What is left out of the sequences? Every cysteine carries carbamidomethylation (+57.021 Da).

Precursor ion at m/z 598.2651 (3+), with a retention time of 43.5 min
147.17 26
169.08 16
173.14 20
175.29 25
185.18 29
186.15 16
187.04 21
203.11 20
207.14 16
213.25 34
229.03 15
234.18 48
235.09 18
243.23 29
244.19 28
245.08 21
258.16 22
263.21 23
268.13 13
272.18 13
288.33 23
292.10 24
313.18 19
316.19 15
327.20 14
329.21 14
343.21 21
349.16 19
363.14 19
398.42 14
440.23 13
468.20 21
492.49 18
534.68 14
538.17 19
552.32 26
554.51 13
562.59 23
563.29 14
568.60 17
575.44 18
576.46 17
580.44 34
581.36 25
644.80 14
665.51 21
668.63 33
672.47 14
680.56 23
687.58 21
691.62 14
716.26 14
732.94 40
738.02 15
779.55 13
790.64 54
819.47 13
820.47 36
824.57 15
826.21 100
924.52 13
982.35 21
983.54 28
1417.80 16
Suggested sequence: AAADEAEEAVRSEDDSK
Estimated confidence: 0.99
Other contenders: nothing close
Modifications: none
Chemical formula: C70H113N21O34
Theoretical neutral mass: 1791.7759 Da
Precursor error: -1.3 ppm
Share of listed intensity explained: 33%
From protein: Chaperone protein DnaK (dnaK, Q9RY23)
Residues: 562-578
Observed mass: 1791.773 Da
Order not shown by the fragments: A6-E7, E8-A9, V10-R11, S12-E13
Marked peaks: y1+ 147.17, y3++ 175.29, y2+ 234.18, b4+ 329.21, y3+ 349.16, b5-H2O+ or y12-H2O+++ 440.23, y8++ 468.20, y10++ 568.60, b13++ 665.51, y12++ 668.63, y6+ 680.56, y13++ 732.94, y14++ 790.64, y7-NH3+ 819.47, y15++ 826.21

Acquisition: The peptides come from proteins digested with trypsin. Fragmentation method: HCD. Fragments were measured at unit resolution, so match them within 0.5 m/z.